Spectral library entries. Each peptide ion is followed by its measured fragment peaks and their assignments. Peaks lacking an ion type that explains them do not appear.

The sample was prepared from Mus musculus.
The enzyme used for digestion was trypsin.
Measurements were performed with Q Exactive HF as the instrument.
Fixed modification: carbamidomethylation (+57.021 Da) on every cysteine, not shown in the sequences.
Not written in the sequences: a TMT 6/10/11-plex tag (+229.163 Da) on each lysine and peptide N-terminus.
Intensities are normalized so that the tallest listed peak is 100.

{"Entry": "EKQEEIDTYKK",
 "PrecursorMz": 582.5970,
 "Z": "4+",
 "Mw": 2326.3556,
 "peak_list": {"136.076": [14, "imm Y"],"230.170": [100, "tag ion"],"331.218": [6, "a1"],"359.212": [7, "b1"],"376.275": [44, "y1"],"422.768": [4, "b3++"],"487.289": [6, "b4++"],"490.319": [8, "y4-H2O++"],"499.326": [16, "y4++"],"551.811": [10, "b5++"],"665.866": [10, "b7++"],"707.384": [4, "b8-H2O++"]}}
Certainty: very strong

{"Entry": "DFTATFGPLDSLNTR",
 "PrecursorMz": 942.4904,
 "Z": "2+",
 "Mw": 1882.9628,
 "peak_list": {"120.081": [18, "imm F"],"155.082": [5, "internal GP"],"158.093": [16, "y1-NH3"],"175.119": [45, "y1"],"230.170": [98, "tag ion"],"276.167": [5, "y2"],"326.171": [18, "internal PLD"],"345.197": [74, "b1"],"373.183": [9, "y3-NH3"],"383.192": [8, "internal GPLD"],"413.203": [5, "internal PLDS"],"464.270": [28, "a2"],"492.266": [31, "b2"],"565.319": [5, "a3"],"572.315": [6, "y5-H2O"],"590.325": [100, "y5"],"593.313": [41, "b3"],"636.355": [7, "a4"],"646.339": [6, "y12++"],"664.349": [28, "b4"],"737.401": [7, "a5"],"747.388": [19, "b5-H2O"],"765.399": [30, "b5"],"884.470": [5, "a6"],"912.466": [6, "b6"],"969.488": [21, "b7"],"972.511": [16, "y9"],"1119.576": [19, "y10"],"1539.781": [6, "y14"]}}
Certainty: very strong

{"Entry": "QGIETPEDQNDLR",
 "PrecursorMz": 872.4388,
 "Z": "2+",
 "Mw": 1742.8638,
 "peak_list": {"158.092": [8, "y1-NH3"],"175.119": [38, "y1"],"199.108": [2, "internal TP"],"227.103": [6, "internal PE"],"230.170": [62, "tag ion"],"271.176": [7, "y2-NH3"],"288.203": [100, "y2"],"330.234": [21, "a1"],"342.129": [6, "internal PED"],"358.229": [27, "b1"],"403.229": [2, "y3"],"415.250": [30, "b2"],"470.188": [3, "internal PEDQ"],"500.246": [2, "y4-NH3"],"500.339": [16, "a3"],"528.334": [18, "b3"],"584.231": [2, "internal PEDQN"],"627.322": [7, "y5-H2O"],"628.304": [7, "y5-NH3"],"629.381": [7, "a4"],"645.332": [29, "y5"],"657.377": [31, "b4"],"699.258": [8, "internal PEDQND"],"730.430": [7, "a5"],"740.413": [5, "b5-H2O"],"743.329": [2, "y6-NH3"],"758.425": [18, "b5"],"760.358": [10, "y6"],"969.427": [2, "y8-NH3"],"984.522": [2, "b7"],"986.452": [13, "y8"],"1099.548": [3, "b8"],"1216.545": [2, "y10"],"1386.646": [9, "y12"]}}
Certainty: very strong

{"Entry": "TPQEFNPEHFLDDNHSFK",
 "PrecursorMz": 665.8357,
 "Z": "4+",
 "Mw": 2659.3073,
 "peak_list": {"120.081": [100, "imm F"],"199.108": [9, "internal PE-CO"],"212.103": [5, "internal NP"],"225.098": [6, "internal HS"],"226.119": [18, "internal PQ"],"227.103": [8, "internal PE"],"230.170": [87, "tag ion"],"249.098": [10, "internal EH-H2O"],"252.109": [6, "internal NH"],"257.140": [16, "internal HF-CO"],"262.119": [8, "internal FN"],"267.109": [8, "internal EH"],"285.135": [16, "internal HF"],"303.223": [13, "a1"],"331.218": [50, "b1"],"355.161": [13, "internal PQE"],"364.162": [9, "internal PEH"],"365.217": [6, "y4-H2O++"],"374.221": [6, "y4++"],"376.276": [57, "y1"],"523.345": [44, "y2"],"528.335": [15, "a3"],"556.329": [30, "b3"],"610.377": [54, "y3"],"657.378": [13, "a4"],"685.372": [50, "b4"],"747.437": [8, "y4"],"832.438": [11, "b5"],"946.483": [20, "b6"],"1172.578": [6, "b8"]}}
Certainty: very strong